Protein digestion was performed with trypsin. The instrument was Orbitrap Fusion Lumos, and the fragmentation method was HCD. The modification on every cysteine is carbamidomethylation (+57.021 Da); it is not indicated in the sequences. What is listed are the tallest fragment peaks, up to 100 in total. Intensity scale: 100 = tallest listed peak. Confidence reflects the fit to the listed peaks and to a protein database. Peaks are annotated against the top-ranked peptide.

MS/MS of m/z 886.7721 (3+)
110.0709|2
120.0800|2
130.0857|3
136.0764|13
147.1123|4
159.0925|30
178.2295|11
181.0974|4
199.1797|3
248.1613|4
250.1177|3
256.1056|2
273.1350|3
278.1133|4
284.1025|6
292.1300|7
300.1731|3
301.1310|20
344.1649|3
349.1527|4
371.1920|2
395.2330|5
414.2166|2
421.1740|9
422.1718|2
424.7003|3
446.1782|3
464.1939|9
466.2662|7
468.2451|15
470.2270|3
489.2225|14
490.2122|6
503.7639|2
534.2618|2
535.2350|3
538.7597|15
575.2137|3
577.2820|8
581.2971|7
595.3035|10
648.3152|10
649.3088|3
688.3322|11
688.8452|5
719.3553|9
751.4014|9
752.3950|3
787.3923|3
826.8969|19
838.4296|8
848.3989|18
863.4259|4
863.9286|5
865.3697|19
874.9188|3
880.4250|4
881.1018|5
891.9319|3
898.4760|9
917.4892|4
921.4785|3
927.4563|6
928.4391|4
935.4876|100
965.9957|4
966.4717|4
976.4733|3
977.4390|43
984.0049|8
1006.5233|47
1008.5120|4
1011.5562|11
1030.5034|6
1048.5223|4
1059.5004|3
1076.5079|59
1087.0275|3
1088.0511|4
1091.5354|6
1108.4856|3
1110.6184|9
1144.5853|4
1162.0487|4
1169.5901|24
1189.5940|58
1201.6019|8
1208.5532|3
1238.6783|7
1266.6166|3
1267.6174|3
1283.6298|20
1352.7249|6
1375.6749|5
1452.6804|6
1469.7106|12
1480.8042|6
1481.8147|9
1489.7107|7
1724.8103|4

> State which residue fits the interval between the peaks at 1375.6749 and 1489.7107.
Subtraction gives 114.0358, which matches the residue mass of asparagine (N) (114.0429).

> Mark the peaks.
147.1123 y1, 248.1613 y2, 395.2330 y3, 466.2662 y4, 581.2971 y5, 751.4014 y7, 838.4296 y8, 935.4876 y9, 468.2451 y9^2, 1006.5233 y10, 503.7639 y10^2, 1169.5901 y11, 1283.6298 y12, 1469.7106 y13, 301.1310 b2, 464.1939 b3, 577.2820 b4, 648.3152 b5, 719.3553 b6, 848.3989 b7, 424.7003 b7^2, 977.4390 b8, 489.2225 b8^2, 1076.5079 b9, 538.7597 b9^2, 1189.5940 b10, 595.3035 b10^2, 1375.6749 b11, 688.3322 b11^2, 1489.7107 b12, 826.8969 b13^2, 130.0857 y1-17, 917.4892 y9-18, 1266.6166 y12-17, 1452.6804 y13-17, 446.1782 b3-18, 1030.5034 b18-18^2, 273.1350 a2, 881.1018 p-17^3, 250.1177 internal-NY-28, 278.1133 internal-NY, 300.1731 internal-IW, 349.1527 internal-NYA, 414.2166 internal-IWN, 470.2270 internal-PSGID, 535.2350 internal-WNYA, 110.0709 immonium H, 120.0800 immonium F, 136.0764 immonium Y, 159.0925 immonium W, 1267.6174 y12-17 M+1

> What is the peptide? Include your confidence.
HYYIAAEEVIWNYAPSGIDAFTK
How sure: 0.99